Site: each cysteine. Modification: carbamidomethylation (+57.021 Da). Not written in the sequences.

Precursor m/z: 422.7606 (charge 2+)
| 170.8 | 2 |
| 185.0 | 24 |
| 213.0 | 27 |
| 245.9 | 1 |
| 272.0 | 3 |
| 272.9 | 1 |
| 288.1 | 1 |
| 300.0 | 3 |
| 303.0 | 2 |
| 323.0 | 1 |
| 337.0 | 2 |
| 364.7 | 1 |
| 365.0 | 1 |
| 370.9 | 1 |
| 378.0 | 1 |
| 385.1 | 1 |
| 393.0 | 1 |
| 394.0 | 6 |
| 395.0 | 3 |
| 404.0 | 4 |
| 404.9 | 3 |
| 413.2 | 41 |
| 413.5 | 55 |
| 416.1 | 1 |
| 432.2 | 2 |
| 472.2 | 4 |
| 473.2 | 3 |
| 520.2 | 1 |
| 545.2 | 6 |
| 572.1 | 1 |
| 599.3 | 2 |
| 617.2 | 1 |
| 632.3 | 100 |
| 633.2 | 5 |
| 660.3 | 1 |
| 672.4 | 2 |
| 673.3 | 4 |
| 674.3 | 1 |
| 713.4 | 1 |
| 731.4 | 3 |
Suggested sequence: LVSIEVGK
Match confidence: 0.50
Lower-ranked matches: IVSEAVVK (0.40)
Another sequence also explains some of the peaks.
Fragment matches, taking the likeliest candidate:
a2	185.0
b2	213.0
a3	272.0
b3	300.0
b4	413.2
prec-H2O++	413.5
y4	432.2
y5	545.2
y6	632.3
y6 isotope	633.2
y7	731.4

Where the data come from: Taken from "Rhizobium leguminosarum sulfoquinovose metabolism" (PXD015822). Species: Rhizobium cf. leguminosarum. The proteins were cleaved with trypsin. Mass spectrometer LTQ Orbitrap Elite, fragmentation CID. Fragment masses are of low resolution, good to about 0.5 m/z.